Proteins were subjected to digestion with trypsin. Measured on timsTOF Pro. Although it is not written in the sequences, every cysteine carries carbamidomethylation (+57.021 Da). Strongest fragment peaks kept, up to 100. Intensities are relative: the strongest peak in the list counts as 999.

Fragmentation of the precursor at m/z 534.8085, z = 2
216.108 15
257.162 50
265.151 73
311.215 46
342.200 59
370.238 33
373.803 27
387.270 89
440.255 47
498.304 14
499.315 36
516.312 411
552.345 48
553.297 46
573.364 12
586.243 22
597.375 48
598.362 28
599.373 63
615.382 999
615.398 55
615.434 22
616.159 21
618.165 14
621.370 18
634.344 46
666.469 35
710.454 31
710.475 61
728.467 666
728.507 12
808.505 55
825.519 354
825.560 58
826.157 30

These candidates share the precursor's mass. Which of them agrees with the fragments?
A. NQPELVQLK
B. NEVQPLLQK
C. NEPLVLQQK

Answer: C

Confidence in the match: confident
Ions assigned: 516.312 is y4, 615.382 is y5, 728.467 is y6, 825.519 is y7, 553.297 is b5, 257.162 is y2-H2O, 498.304 is y4-H2O